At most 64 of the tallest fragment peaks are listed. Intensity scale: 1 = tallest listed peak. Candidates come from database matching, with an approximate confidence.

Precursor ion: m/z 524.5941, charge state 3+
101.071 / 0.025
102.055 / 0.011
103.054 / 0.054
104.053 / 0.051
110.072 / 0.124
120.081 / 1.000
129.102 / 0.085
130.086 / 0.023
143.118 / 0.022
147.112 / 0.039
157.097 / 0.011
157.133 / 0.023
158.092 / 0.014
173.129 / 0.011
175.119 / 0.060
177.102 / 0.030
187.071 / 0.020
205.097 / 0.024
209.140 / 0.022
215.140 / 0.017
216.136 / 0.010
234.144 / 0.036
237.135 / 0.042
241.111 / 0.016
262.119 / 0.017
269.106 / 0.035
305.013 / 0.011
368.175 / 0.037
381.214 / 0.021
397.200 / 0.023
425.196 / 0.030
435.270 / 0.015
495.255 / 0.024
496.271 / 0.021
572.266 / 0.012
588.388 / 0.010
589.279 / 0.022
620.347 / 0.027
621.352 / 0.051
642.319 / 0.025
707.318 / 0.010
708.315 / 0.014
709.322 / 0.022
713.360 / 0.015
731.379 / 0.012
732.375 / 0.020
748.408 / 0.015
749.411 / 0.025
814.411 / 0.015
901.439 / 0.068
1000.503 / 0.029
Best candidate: FGVMHVSTAFNFSK
Conf.: 0.99
Runners-up: none
Modifications: none | Theoretical neutral mass: 1570.7602 Da | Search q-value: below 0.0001 | Taxon: Bacillus subtilis | Measured neutral mass: 1570.760 Da | Stretches of unproven order: F1-G2, V3-H5
Fragment matches:
y1+ 147.11
y2+ 234.14
y3+ 381.21
y4+ 495.26
y5+ 642.32
y6+ 713.36
y7+ 814.41
y8+ 901.44
y9+ 1000.50
b2+ 205.10
b5+ 572.27
y1-H2O+ 129.10
y1-NH3+ 130.09
y2-H2O+ 216.14
a2+ 177.10
GV internal 157.10
HV-CO internal 209.14
HV internal 237.14
MH-CO internal 241.11
FN internal 262.12
MH internal 269.11
VMH internal 368.18
GVMH internal 425.20
immonium M 104.05
immonium H 110.07
immonium F 120.08

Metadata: The sample material stems from Bacillus subtilis subsp. subtilis str. 168. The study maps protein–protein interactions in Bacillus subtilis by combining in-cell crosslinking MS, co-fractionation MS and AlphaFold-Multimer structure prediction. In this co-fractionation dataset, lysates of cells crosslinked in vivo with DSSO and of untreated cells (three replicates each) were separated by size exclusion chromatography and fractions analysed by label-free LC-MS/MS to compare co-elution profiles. Conditions of this sample: strain: 168. The digestion used trypsin. Acquired on Q Exactive.